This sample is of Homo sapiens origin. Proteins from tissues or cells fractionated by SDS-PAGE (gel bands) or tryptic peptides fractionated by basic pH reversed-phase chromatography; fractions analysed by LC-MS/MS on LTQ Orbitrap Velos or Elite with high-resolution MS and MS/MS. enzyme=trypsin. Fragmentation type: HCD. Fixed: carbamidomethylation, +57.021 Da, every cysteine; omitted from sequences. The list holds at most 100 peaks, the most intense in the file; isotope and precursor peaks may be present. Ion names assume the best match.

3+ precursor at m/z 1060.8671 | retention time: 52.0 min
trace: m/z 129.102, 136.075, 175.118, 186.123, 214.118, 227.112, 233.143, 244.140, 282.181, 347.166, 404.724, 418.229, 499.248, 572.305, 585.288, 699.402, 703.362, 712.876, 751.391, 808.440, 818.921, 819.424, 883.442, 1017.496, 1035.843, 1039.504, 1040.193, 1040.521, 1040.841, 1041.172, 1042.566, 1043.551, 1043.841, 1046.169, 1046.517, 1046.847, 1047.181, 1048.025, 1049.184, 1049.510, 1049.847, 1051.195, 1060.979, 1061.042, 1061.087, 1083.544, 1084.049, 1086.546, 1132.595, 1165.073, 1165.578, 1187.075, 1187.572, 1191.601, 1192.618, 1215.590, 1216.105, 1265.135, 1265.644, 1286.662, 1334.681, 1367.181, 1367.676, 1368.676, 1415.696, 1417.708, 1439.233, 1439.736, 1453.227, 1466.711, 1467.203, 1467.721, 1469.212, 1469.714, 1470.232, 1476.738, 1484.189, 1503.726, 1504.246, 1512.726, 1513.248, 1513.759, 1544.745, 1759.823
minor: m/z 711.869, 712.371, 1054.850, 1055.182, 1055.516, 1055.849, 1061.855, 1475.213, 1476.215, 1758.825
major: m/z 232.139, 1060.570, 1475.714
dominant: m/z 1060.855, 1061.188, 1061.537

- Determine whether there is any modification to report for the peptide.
  None to report.

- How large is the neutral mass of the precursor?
  Computed: 3179.579 Da. Method: (m/z − 1.00728) × 3.

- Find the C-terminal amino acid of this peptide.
  Arginine, symbol R.

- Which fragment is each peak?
  y1: 175.118
y2: 232.139
y3: 347.166
y7: 808.440
y7++: 404.724
y13++: 711.869
y15++: 818.921
y16++: 883.442
y19++: 1048.025
y20++: 1083.544
y21++: 1165.073
y22++: 1215.590
y23++: 1265.135
y25++: 1367.181
y27++: 1469.212
b2: 244.140
b7: 751.391
b10: 1086.546
b11: 1187.572
b12: 1286.662
b13: 1415.696
b14: 1544.745
b16: 1758.825
b22++: 1187.075
b26++: 1417.708
b27++: 1475.213
b28++: 1503.726
y10-NH3: 1132.595
y12-NH3: 1334.681
y13-NH3++: 703.362
y19-NH3++: 1039.504
b2-NH3: 227.112
b9-H2O++: 499.248
b11-H2O++: 585.288
b27-NH3++: 1466.711
precursor-H2O+++: 1054.850
precursor-NH3+++: 1055.182
precursor+++: 1060.855
imm Y: 136.075
y2 M+1: 233.143
y13++ M+1: 712.371
y13++ M+2: 712.876
y15++ M+1: 819.424
precursor-NH3+++ M+1: 1055.516
precursor-NH3+++ M+2: 1055.849
y20++ M+1: 1084.049
y21++ M+1: 1165.578
y23++ M+1: 1265.644
y25++ M+1: 1367.676
b27-NH3++ M+1: 1467.203
y27++ M+1: 1469.714
b27++ M+1: 1475.714
b27++ M+2: 1476.215
b16 M+1: 1759.823

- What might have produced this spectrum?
  SRGFGFVTYATVEEVDAAMNARPHKVDGR - 0.99